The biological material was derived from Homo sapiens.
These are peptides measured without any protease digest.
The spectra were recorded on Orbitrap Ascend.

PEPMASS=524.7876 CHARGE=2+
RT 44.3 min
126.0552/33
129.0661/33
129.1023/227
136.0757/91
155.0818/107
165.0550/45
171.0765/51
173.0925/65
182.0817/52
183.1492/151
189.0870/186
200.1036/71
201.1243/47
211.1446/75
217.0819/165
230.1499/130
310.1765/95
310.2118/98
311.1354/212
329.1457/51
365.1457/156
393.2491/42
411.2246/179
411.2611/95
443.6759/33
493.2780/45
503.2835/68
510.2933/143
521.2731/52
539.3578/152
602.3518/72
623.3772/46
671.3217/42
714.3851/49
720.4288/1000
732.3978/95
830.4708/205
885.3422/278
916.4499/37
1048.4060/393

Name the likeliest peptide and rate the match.
EAQPIVTKY
How sure: 99%
Next best: nothing close

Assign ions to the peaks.
182.0817 -> y1 +Y; 310.1765 -> y2 +K; 411.2246 -> y3 +T; 510.2933 -> y4 +V; 623.3772 -> y5 +I; 720.4288 -> y6 +P; 329.1457 -> b3 +EAQ; 830.4708 -> y7-18; 311.1354 -> b3-18; 521.2731 -> b5-18; 173.0925 -> a2; 183.1492 -> int(PI-28); 200.1036 -> int(AQ); 201.1243 -> int(VT); 211.1446 -> int(PI); 230.1499 -> int(TK); 310.2118 -> int(PIV); 411.2611 -> int(PIVT); 539.3578 -> int(PIVTK); 136.0757 -> immonium Y

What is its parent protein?
Heterogeneous nuclear ribonucleoprotein U-like protein 2 (HNRNPUL2, Q1KMD3), residues 617 to 625.

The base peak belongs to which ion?
m/z 720.4288 is labelled y6, which refers to the last 6 residues (PIVTKY), charge 1+.

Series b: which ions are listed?
b3.